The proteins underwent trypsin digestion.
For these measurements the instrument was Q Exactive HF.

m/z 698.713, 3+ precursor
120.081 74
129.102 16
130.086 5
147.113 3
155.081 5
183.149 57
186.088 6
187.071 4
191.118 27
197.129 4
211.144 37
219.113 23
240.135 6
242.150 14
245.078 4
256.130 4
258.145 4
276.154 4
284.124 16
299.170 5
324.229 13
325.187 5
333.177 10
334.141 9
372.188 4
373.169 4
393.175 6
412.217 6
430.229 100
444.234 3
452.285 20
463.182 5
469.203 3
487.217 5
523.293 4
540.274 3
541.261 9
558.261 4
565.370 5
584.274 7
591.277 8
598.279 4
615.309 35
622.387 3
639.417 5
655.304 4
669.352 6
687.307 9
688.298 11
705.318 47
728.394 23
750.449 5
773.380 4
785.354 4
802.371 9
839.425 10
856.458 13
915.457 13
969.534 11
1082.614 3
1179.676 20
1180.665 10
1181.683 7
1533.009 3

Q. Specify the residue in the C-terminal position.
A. Lysine (K).

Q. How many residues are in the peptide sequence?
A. The peptide has 19 residues.

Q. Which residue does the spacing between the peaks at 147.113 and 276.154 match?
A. They sit 129.041 apart, and that matches glutamate (E) (residue mass 129.043).

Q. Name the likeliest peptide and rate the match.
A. FADEKNPIPLLQIGQPGEK - 99%

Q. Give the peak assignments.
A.
120.08  immonium F
129.10  y1-H2O+
130.09  y1-NH3+
147.11  y1+
155.08  int PG
183.15  int PI-CO
186.09  int GQ
187.07  int AD
191.12  a2+
211.14  int PI
219.11  b2+
242.15  int LQ
245.08  int DE
258.15  y2-H2O+
276.15  y2+
284.12  int PGE
299.17  int QIG
324.23  int IPL
325.19  int NPI
333.18  y3+
334.14  b3+
372.19  int EKN
373.17  int DEK
393.18  b7-NH3++
412.22  y4-H2O+
430.23  y4+
452.29  int PLLQ
463.18  b4+
487.22  int DEKN
540.27  y5-H2O+
541.26  y5-NH3+
565.37  int PLLQI
591.28  b5+
598.28  y6-NH3+
615.31  y6+
687.31  b6-H2O+
688.30  b6-NH3+
705.32  b6+
728.39  y7+
802.37  b7+
839.43  y8-NH3+
856.46  y8+
915.46  b8+
969.53  y9+
1082.61  y10+
1179.68  y11+

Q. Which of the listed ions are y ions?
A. y1, y2, y3, y4, y6, y7, y8, y9, y10 and y11.

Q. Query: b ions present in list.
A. b2, b3, b4, b5, b6, b7 and b8.